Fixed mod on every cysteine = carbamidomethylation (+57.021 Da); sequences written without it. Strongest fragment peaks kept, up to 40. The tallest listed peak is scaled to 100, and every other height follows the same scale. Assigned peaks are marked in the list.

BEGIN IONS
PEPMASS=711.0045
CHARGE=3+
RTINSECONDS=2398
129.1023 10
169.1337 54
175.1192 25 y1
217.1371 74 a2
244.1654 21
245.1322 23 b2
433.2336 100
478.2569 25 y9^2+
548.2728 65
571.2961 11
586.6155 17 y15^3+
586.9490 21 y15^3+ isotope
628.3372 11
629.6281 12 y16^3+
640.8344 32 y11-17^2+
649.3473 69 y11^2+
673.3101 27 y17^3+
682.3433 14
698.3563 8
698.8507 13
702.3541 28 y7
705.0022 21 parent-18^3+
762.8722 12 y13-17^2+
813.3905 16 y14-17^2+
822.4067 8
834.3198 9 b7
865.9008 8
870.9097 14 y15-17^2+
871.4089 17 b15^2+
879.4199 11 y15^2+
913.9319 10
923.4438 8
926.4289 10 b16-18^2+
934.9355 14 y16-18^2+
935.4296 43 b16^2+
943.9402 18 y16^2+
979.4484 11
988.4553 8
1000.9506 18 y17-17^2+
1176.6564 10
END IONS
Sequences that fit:
1. LMEN(deam)TEDWRPRPGTGQSR, 0.99
Mods: deamidation on N4
Formula: C88H139N29O31S
Calculated mass: 2129.9913 Da
Share of listed intensity explained: 60%
Bond coverage: 9 of 17
Species: Homo sapiens

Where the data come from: Sampled organism(s): Homo sapiens. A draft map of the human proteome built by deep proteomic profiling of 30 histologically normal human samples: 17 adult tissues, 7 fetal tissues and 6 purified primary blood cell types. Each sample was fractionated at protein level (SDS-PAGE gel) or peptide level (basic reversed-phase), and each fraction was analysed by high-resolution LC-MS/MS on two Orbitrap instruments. Sample details: clinical group: histologically normal; time: adult; material: urinary bladder; extract: SDS-PAGE gel protein fractionation; method: gel fractionation, LTQ Orbitrap Elite; fraction: 15. The digesting enzyme was trypsin. Fragmentation was carried out by HCD.